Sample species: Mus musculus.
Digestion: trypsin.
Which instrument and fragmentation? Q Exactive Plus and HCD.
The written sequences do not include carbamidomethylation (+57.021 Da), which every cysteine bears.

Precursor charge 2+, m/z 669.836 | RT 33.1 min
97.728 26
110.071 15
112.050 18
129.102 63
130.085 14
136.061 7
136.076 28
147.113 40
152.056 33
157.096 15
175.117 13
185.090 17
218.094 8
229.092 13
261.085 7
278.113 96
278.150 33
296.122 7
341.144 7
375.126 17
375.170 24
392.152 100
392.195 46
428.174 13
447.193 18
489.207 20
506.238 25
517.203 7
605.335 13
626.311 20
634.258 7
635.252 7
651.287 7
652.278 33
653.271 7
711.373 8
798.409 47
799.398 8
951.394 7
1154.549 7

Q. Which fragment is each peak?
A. 110.071 (H immonium), 129.102 (y1-H2O), 130.085 (y1-NH3), 147.113 (y1), 157.096 (a2), 185.090 (b2), 296.122 (b3-H2O), 341.144 (internal-PEN), 428.174 (b4), 626.311 (y11^2), 711.373 (y6), 798.409 (y7), 951.394 (b9), 1154.549 (y10)

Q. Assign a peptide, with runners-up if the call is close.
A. SPENISHADQLK, 99%